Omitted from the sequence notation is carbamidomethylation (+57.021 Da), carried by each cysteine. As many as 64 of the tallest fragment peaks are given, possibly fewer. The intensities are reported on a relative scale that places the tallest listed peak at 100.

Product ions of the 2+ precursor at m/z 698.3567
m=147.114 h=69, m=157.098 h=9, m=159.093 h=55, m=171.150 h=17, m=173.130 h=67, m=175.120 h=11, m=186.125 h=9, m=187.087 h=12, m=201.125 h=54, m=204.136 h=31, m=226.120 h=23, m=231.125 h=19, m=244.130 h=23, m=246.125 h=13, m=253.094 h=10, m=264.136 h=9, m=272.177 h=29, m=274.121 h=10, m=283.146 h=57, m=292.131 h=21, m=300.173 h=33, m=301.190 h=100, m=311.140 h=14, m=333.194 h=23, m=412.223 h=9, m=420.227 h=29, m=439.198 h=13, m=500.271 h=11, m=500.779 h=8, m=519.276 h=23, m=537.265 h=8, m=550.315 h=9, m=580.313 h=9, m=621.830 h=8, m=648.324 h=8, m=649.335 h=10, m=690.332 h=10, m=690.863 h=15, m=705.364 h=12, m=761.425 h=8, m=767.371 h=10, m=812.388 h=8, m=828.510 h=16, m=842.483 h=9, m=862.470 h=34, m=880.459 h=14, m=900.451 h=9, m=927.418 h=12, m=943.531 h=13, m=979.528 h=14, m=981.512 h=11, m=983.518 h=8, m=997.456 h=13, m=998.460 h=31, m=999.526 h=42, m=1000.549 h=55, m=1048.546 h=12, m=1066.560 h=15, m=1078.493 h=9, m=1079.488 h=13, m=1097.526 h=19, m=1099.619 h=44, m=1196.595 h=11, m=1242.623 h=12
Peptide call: SIVVADYDSAVEK
Assignment confidence: 25%
Neutral mass: 1394.699 Da
Identified fragments:
y1	147.114
y6	648.324
y9	997.456
b2	201.125
y10-18	1078.493
y10-17	1079.488
a2	173.130

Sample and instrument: The sample material stems from Bombyx mori. Conditions of this sample: material: whole animal; time: egg, freshly laid (white); stage: egg. The enzyme used for digestion was trypsin. Spectra were recorded on Orbitrap Exploris 480 using HCD fragmentation.